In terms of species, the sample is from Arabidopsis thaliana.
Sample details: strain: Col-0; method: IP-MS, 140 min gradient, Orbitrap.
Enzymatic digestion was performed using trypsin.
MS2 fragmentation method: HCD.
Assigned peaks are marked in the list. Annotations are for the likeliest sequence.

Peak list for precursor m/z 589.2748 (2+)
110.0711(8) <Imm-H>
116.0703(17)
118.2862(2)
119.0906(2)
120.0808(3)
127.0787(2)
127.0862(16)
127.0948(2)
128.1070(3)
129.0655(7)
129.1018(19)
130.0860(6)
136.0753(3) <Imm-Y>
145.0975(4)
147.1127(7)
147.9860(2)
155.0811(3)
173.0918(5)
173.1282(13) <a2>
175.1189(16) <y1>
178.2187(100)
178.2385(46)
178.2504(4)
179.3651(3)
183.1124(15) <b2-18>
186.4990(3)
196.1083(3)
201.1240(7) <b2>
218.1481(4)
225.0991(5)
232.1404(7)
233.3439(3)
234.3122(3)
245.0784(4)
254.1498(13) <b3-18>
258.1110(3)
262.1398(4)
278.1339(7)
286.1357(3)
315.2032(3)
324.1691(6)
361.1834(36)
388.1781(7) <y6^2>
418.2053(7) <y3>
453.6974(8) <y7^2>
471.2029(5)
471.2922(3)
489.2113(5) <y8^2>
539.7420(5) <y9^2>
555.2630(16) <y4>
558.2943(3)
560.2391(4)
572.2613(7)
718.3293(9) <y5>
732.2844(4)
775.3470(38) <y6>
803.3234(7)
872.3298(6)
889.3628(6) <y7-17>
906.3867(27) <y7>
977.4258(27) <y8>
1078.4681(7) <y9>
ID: VTAMGYHQDR - 0.99
Precursor mass error: +0.4 ppm | Explained intensity: 38% | Backbone bonds with an ion: 8 of 9 | Stretches of unproven order: Q8-D9